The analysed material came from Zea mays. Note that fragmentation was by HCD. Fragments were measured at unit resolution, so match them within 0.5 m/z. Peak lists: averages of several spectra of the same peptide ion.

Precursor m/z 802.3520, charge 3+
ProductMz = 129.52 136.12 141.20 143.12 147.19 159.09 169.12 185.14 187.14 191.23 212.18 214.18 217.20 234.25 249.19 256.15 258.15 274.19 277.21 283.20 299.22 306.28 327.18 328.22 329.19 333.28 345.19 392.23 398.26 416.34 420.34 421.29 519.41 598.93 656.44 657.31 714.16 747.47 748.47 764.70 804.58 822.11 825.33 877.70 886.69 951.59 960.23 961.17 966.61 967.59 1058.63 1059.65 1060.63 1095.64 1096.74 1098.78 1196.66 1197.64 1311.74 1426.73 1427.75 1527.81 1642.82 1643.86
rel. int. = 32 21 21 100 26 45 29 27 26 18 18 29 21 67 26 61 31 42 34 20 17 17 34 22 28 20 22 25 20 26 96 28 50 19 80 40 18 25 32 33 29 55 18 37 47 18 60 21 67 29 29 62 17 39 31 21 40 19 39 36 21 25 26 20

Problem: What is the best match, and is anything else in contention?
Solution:
* AAADSAFEDTDDTEYFHVSVSK, very high, 99%

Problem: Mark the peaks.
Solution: 143.12 = b2, 420.34 = y4, 656.44 = y6, 966.61 = y8, 234.25 = y2, 960.23 = y16++, 822.11 = y14++, 519.41 = y5, 886.69 = y15++, 657.31 = y6 iso1, 1196.66 = y10, 1095.64 = y9, 1311.74 = y11, 1426.73 = y12, 764.70 = y13++, 967.59 = y8 iso1, 214.18 = b3, 329.19 = b4, 421.29 = y4 iso1, 416.34 = b5, 1642.82 = y14, 147.19 = y1, 1527.81 = y13, 217.20 = y2-NH3, 136.12 = Imm-Y, 1427.75 = y12 iso1, 1643.86 = y14 iso1, 333.28 = y3, 398.26 = b5-H2O, 598.93 = y10++, 1197.64 = y10 iso1, 714.16 = y12++

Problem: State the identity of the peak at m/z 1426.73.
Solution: The peak at m/z 1426.73 comes from y12, that is, the last 12 residues (DDTEYFHVSVSK), charge 1+.

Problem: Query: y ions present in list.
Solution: y1, y2, y3, y4, y5, y6, y8, y9, y10, y11, y12, y13, y14, y15 and y16.

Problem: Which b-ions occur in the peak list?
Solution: b2, b3, b4 and b5.